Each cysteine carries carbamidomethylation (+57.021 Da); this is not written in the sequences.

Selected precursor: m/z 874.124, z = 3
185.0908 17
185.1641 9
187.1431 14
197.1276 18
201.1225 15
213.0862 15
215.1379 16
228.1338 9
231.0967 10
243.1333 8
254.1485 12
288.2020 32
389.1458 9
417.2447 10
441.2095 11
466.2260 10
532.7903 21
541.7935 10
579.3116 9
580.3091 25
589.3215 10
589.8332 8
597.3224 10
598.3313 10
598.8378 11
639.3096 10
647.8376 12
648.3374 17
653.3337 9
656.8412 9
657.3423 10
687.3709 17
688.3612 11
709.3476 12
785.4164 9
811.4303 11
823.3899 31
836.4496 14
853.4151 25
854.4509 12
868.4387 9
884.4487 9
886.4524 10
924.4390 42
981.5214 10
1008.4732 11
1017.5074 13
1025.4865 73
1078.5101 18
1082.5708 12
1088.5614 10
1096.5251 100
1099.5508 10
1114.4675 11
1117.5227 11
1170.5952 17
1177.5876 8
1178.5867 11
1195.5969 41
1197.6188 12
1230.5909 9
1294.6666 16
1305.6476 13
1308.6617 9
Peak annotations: 187.1431 [TL-CO internal] | 197.1276 [PV internal] | 213.0862 [b2-H2O] | 215.1379 [TL internal] | 231.0967 [b2] | 243.1333 [EI internal] | 254.1485 [PVG internal] | 288.2020 [y2] | 417.2447 [y3] | 466.2260 [b5-H2O] | 579.3116 [b6-H2O] | 580.3091 [y4] | 597.3224 [b6] | 647.8376 [b12-H2O(2+)] | 648.3374 [b12-H2O(2+)+i] | 656.8412 [b12(2+)] | 657.3423 [b12(2+)+i] | 709.3476 [y5] | 823.3899 [y6] | 836.4496 [b8-H2O] | 854.4509 [b8] | 868.4387 [prec-NH3(3+)] | 924.4390 [y7] | 1025.4865 [y8] | 1078.5101 [y9-H2O] | 1088.5614 [y19-H2O(2+)] | 1096.5251 [y9] | 1177.5876 [y10-H2O] | 1178.5867 [y10-H2O+i] | 1195.5969 [y10] | 1294.6666 [b12-H2O]
Top candidate: ETPVGLKEPPYTLVATTNEYEIR
Probability: 0.99
Modifications: none
Formula: C118H186N28O39
Calculated monoisotopic mass: 2619.3432 Da
Precursor neutral mass: 2619.350 Da

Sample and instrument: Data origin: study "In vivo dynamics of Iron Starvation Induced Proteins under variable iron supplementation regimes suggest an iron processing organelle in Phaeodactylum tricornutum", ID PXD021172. The sample comes from Phaeodactylum tricornutum. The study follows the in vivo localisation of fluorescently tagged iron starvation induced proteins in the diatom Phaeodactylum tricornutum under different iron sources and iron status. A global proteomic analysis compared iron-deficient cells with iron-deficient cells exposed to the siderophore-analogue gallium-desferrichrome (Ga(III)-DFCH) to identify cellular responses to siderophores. The sample: material: cells. The enzyme used for digestion was trypsin. Measured on Q Exactive Plus.